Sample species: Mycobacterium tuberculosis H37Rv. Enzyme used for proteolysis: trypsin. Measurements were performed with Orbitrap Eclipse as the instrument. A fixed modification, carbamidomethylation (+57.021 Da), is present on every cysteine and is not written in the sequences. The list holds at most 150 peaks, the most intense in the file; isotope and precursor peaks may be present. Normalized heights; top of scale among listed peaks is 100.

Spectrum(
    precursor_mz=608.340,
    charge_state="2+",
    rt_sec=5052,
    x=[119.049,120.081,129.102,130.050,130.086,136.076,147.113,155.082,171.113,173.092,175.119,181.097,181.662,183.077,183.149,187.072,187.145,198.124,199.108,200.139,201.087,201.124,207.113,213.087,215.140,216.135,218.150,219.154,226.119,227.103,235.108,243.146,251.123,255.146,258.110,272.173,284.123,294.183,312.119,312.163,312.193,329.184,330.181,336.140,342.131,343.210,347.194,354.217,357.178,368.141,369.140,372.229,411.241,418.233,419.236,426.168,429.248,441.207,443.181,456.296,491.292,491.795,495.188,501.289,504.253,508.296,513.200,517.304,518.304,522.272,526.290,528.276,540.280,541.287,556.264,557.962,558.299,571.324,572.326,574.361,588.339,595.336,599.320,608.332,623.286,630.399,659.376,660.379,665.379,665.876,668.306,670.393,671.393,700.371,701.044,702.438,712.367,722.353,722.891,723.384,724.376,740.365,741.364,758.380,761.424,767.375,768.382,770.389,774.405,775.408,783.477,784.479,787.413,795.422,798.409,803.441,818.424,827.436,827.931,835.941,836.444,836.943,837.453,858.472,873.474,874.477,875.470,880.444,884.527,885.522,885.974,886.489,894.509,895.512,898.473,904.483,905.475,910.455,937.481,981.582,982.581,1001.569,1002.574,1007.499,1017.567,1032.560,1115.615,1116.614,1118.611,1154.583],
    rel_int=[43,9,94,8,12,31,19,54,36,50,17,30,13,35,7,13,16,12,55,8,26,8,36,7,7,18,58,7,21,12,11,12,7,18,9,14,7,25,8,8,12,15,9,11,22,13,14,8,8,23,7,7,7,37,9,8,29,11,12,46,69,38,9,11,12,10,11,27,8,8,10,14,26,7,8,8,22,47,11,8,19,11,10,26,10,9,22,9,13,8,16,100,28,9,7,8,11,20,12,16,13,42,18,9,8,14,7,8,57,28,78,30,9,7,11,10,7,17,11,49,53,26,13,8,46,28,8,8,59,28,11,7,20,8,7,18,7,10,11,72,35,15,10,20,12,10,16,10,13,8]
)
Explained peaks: 175.119 y1 +R, 272.173 y2 +P, 343.210 y3 +A, 456.296 y4 +L, 571.324 y5 +D, 670.393 y6 +V, 783.477 y7 +I, 884.527 y8 +T, 981.582 y9 +P, 491.292 y9²⁺, 235.108 b2 +YA, 873.474 b8, 255.146 y2-NH3, 528.276 b5-H2O, 207.113 a2, 294.183 int(PTI-H2O), 312.193 int(PTI), 526.290 int(PTIVD), 136.076 imm(Y), 491.795 y9²⁺ 13C, 572.326 y5 13C, 671.393 y6 13C, 784.479 y7 13C, 874.477 b8 13C, 885.522 y8 13C, 982.581 y9 13C
Leading candidate: YAPTIVDLAPR 99%
Formula: C56H90N14O16
Monoisotopic mass: 1214.6659 Da
Matched intensity: 31%
Cleavages seen: 9 of 10
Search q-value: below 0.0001
Protein: Succinate dehydrogenase flavoprotein subunit (sdhA, O53370)
Protein's organism: Mycobacterium tuberculosis
Measured neutral mass: 1214.665 Da
Likely interfering peptide: EAEGGSKVPEDTLNKVDAAVAEAK (4+, m/z 607.81): 147.113 y1, 201.087 b2, 218.150 y2, 347.194 y3, 418.233 y4, 517.304 y5, 588.339 y6, 659.376 y7, 774.405 y8, 1001.569 y10, 1115.615 y11